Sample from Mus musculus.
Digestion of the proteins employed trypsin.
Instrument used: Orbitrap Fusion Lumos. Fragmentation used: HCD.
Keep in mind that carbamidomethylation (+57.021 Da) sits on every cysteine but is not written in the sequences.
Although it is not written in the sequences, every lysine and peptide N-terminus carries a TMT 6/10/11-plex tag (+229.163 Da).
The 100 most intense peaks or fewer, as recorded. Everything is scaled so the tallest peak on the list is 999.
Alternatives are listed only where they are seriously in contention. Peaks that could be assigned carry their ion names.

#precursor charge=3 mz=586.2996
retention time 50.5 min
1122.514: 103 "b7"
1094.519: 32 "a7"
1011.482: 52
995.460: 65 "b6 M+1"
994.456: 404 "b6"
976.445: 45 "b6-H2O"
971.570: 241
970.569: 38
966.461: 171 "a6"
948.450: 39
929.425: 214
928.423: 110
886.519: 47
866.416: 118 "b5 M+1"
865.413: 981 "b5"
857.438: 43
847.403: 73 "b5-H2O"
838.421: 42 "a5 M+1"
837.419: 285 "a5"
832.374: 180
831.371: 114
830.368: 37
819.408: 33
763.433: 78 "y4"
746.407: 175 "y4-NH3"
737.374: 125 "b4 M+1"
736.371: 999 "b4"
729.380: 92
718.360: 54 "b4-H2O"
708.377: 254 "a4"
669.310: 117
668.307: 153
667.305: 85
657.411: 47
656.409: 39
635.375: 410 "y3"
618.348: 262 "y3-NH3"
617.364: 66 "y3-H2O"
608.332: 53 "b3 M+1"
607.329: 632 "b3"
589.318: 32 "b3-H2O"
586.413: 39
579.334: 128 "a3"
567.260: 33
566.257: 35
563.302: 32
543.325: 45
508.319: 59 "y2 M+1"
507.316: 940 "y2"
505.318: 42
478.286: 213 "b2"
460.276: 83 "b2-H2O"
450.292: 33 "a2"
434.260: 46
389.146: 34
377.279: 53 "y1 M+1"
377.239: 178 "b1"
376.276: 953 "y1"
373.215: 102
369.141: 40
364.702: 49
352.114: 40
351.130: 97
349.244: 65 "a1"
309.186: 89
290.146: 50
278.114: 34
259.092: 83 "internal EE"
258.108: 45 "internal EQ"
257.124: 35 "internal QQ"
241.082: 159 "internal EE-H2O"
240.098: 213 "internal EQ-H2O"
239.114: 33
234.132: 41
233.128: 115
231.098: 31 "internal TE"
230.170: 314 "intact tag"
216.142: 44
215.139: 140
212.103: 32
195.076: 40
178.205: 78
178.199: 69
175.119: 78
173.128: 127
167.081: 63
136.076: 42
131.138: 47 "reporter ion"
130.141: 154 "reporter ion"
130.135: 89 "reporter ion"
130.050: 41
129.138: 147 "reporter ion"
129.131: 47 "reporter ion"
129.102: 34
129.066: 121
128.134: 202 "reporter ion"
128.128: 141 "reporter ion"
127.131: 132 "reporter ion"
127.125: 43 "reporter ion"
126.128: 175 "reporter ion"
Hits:
1. FTEEEEQQMK: confident
Formula: C70[13C]8H123N15[15N]2O26S | Monoisotopic mass: 1755.8755 Da | Mass error: +0.8 ppm | Explained intensity: 74% | From protein: Proline dehydrogenase 1, mitochondrial (Prodh, Q9WU79) | Measured neutral mass: 1755.877 Da | Order taken from the database: none